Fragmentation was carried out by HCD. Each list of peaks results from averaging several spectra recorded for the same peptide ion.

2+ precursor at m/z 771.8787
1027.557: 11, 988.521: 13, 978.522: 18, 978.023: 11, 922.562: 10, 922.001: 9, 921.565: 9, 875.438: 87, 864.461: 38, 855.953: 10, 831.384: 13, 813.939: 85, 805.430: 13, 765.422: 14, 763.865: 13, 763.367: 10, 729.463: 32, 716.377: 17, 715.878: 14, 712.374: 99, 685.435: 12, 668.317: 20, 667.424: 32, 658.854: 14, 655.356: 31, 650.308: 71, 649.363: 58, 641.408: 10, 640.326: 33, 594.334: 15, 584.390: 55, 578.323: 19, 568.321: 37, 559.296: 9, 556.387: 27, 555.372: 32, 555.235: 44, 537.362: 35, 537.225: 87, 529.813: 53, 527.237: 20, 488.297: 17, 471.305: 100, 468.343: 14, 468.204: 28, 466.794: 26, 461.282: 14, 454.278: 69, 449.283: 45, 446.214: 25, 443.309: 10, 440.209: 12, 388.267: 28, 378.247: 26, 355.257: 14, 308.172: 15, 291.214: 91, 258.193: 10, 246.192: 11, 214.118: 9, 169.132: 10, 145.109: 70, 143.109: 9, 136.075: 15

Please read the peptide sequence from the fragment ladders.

The precursor, m/z 771.8787 with charge state 2+, has neutral mass 1541.743 Da.

y series, C-terminal end first, starting from the mass of water plus a proton (19.018):
y1 291.214: +272.196 = K(+144.10)
y2 454.278: +163.064 = Y
y3 568.321: +114.043 = N
y4 655.356: +87.035 = S
y5 712.374: +57.018 = G
y6 875.438: +163.064 = Y
y7 988.521: +113.083 = L/I
Step from the last y ion to MH+: 554.23 = unidentified residues

In the b series, reading runs from the N-terminus and begins at a proton (1.007):
b1 308.172: +307.165 = Y with the terminal +144.10
b ion 468.204: +160.032 = a gap that fits C + G (order open)
b ion 555.235: +87.031 = S
b ion 668.317: +113.082 = L/I
b ion 831.384: +163.067 = Y

Combined: (itraq4)-Y[160.032]SLYGSNYK(itraq4). These steps give only the mass of each gap. Each L may be isoleucine.

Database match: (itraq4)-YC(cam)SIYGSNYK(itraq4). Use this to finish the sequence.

Gap 160.032 -> C(cam) (160.031)
Its calculated mass is 1541.743 Da, and the precursor gives 1541.743.

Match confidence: secure
Fragment assignments: y5+ at 712.374; y1+ at 291.214; y6+ at 875.438; b3-H2O+ at 537.225; b4-H2O+ at 650.308; whole tag at 145.109; y2+ at 454.278; b3+ at 555.235; y3+ at 568.321; a4+ at 640.326; y4+ at 655.356; b2+ at 468.204; a3+ at 527.237; b4+ at 668.317; imm(Y) at 136.075; b1+ at 308.172; b5+ at 831.384; y7+ at 988.521; p-NH3++ isotope at 763.865; a2+ at 440.209; p-NH3++ at 763.367